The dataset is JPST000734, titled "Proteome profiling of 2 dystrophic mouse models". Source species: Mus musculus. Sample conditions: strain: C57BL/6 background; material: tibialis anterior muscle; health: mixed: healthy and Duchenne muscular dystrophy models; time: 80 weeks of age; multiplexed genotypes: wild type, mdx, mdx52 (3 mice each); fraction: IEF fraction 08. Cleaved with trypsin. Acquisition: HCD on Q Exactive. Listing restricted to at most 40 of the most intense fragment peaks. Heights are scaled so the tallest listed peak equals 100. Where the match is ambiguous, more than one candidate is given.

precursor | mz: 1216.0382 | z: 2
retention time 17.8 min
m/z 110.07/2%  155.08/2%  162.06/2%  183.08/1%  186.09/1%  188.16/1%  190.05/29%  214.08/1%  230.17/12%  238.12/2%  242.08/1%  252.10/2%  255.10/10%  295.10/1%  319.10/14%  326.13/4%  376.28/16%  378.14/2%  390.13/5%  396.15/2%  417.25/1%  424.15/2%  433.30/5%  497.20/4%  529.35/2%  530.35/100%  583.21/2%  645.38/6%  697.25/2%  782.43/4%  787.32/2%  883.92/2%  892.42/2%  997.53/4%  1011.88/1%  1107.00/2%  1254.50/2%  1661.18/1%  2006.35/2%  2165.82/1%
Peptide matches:
1) (ac)-M(ox)EANGSPGTSGSANDSQHDPGK(tmt) (prob. 90%)
Modified residues: acetylation on the N-terminus, oxidation on M1 and a TMT 6/10/11-plex tag on K22; Cleavages seen: 9 of 21; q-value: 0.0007; Measured neutral mass: 2430.062 Da; Order not fixed by the main ion series: N4-D15, S16-Q17
Fragment ions: [(530.35, "y_3"), (190.05, "b_1"), (376.28, "y_1"), (319.10, "b_2"), (230.17, "cleaved tag"), (255.10, "b_2-CH4SO"), (645.38, "y_4"), (433.30, "y_2"), (390.13, "b_3"), (997.53, "y_7"), (497.20, "b_5-CH4SO"), (782.43, "y_5"), (326.13, "b_3-CH4SO"), (162.06, "a_1"), (155.08, "int. PG"), (110.07, "immonium H"), (883.92, "y_16-NH3++"), (186.09, "int. AN")]